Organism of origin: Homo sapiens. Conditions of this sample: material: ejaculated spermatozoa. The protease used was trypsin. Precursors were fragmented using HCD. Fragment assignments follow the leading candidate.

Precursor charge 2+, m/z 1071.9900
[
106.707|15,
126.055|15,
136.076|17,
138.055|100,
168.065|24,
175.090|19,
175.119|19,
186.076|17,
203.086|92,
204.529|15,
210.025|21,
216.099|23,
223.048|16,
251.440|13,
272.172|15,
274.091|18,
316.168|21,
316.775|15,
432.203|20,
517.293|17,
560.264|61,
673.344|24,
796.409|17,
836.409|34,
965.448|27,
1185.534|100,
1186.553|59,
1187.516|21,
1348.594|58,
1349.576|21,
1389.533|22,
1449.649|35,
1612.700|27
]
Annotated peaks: 175.119 is y1 +R, 272.172 is y2 +P, 432.203 is y3 +C[+57.0215], 560.264 is y5 +GA, 673.344 is y6 +L, 836.409 is y7 +Y, 965.448 is y8 +E, 1185.534 is y10 +GY, 1348.594 is y11 +Y, 1449.649 is y12 +T, 1612.700 is y13 +Y, 203.086 is b2 +MA, 316.168 is b3 +L, 175.090 is a2, 216.099 is internal SQ, 136.076 is immonium Y
Leading candidate: MALSQYTYGYEYLGAC[+57.0215]PR
Match probability: 99%
Modified residues: carbamidomethylation on C16
Molecular formula: C96H139N23O29S2
Calculated mass: 2141.9550 Da
Precursor mass error: +4.9 ppm
Protein's organism: Homo sapiens
Measured neutral mass: 2141.965 Da
Order not fixed by the main ion series: M1-A2, S4-Q5, G9-Y10, G14-A15